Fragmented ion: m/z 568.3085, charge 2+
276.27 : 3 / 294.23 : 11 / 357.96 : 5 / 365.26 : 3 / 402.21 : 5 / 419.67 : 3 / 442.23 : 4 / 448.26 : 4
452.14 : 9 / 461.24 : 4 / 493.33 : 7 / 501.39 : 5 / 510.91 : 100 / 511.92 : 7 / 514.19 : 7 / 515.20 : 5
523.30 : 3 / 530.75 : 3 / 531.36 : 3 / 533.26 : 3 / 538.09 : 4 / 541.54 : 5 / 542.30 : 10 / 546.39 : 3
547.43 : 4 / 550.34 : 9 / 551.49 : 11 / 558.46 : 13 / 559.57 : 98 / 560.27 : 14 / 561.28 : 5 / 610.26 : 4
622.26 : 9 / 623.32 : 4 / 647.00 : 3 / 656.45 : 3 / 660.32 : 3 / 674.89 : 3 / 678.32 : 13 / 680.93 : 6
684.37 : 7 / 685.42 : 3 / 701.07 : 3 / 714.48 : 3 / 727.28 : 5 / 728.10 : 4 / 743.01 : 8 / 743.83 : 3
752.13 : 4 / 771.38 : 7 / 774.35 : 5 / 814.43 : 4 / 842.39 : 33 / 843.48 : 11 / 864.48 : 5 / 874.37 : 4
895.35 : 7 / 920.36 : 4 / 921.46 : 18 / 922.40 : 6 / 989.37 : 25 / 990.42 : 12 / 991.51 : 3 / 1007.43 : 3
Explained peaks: 294.23 is y(2) +FK, 365.26 is y(3) +A, 452.14 is y(4) +S, 622.26 is y(6) +GL, 864.48 is y(8) +LE, 510.91 is y(9)++ +R, 514.19 is b(4), 684.37 is b(6) +GL, 771.38 is b(7) +S, 842.39 is b(8) +A, 989.37 is b(9) +F, 814.43 is a(8), 559.57 is p-H2O++, 560.27 is p-NH3++, 623.32 is y(6) isotope, 685.42 is b(6) isotope, 843.48 is b(8) isotope, 990.42 is b(9) isotope
Best hit: DRLEGLSAFK, probability 0.99
Monoisotopic mass: 1134.6033 Da; Share of listed intensity explained: 60%; Observed mass: 1134.602 Da

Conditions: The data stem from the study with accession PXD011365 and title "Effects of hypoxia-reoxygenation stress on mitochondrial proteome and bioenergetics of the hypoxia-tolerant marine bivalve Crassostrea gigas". The sample was prepared from Magallana gigas. Conditions of this sample: material: gill mitochondria; extract: phosphoprotein-enriched mitochondrial proteins. Digestion: trypsin. Fragments were measured at unit resolution, so match them within 0.5 m/z.